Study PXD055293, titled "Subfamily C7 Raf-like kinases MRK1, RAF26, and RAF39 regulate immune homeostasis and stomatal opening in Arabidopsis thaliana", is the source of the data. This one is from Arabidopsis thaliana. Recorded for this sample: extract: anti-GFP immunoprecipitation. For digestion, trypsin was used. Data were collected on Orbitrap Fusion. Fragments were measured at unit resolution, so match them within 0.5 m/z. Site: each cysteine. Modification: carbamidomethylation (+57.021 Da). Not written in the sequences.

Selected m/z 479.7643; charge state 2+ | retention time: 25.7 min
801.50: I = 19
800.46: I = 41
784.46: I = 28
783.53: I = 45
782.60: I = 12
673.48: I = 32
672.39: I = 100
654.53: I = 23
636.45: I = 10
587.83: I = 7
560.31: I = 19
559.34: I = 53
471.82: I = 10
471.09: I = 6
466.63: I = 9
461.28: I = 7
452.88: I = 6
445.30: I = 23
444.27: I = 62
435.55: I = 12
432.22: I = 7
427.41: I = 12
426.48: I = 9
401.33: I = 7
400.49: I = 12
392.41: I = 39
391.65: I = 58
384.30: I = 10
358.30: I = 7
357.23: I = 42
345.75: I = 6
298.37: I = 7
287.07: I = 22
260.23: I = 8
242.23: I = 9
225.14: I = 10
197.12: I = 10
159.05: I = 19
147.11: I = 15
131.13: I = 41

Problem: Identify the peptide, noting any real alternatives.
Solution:
1. SAQLDSPLK | 99%

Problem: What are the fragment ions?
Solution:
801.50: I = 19 y7 iso1
800.46: I = 41 y7
784.46: I = 28 unassigned
783.53: I = 45 unassigned
782.60: I = 12 unassigned
673.48: I = 32 y6 iso1
672.39: I = 100 y6
654.53: I = 23 unassigned
636.45: I = 10 unassigned
587.83: I = 7 unassigned
560.31: I = 19 y5 iso1
559.34: I = 53 y5
471.82: I = 10 unassigned
471.09: I = 6 unassigned
466.63: I = 9 unassigned
461.28: I = 7 unassigned
452.88: I = 6 unassigned
445.30: I = 23 y4 iso1
444.27: I = 62 y4
435.55: I = 12 unassigned
432.22: I = 7 unassigned
427.41: I = 12 unassigned
426.48: I = 9 unassigned
401.33: I = 7 unassigned
400.49: I = 12 unassigned
392.41: I = 39 unassigned
391.65: I = 58 unassigned
384.30: I = 10 unassigned
358.30: I = 7 y3 iso1
357.23: I = 42 y3
345.75: I = 6 unassigned
298.37: I = 7 unassigned
287.07: I = 22 b3
260.23: I = 8 y2
242.23: I = 9 y2-H2O
225.14: I = 10 unassigned
197.12: I = 10 unassigned
159.05: I = 19 b2
147.11: I = 15 y1
131.13: I = 41 a2

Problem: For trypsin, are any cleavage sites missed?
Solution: None present.

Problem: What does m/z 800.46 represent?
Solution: Ion y7 is the peak at m/z 800.46: the last 7 residues (QLDSPLK), charge 1+.

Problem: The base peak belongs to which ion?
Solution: Identity of m/z 672.39: y6 - the last 6 residues (LDSPLK), charge 1+.